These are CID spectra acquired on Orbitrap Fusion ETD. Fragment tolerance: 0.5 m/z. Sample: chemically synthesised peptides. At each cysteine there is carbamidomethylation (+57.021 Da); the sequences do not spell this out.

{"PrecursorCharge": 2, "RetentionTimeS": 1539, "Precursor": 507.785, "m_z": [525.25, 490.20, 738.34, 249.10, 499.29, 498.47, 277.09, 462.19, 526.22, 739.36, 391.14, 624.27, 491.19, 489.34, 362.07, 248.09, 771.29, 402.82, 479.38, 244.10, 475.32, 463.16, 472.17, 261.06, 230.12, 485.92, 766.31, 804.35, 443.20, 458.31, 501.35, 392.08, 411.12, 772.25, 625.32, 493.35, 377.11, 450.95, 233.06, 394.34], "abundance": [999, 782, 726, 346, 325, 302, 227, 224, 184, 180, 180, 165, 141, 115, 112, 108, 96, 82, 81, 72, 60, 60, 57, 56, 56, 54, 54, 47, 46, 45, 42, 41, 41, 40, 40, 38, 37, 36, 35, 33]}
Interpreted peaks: y5 525.25 | b4 490.20 | y7 738.34 | a2 249.10 | prec-H2O(2+) 498.47 | b2 277.09 | a4 462.19 | y5 13C 526.22 | y7 13C 739.36 | b3 391.14 | y6 624.27 | b4 13C 491.19 | b7 771.29 | y2 244.10 | b4-H2O 472.17 | b3 13C 392.08 | y4-NH3 411.12 | b7 13C 772.25 | y6 13C 625.32
Likeliest peptide: YLNVPPSPK
Confidence in the match: confident
Alternative assignments: none in contention
Modifications: none
Elemental formula: C48H75N11O13
Calculated monoisotopic mass: 1013.5546 Da
Matched intensity: 76%
Bond coverage: 4 of 8
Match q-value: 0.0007
Precursor neutral mass: 1013.555 Da
Peptide ends: one end was not made by the enzyme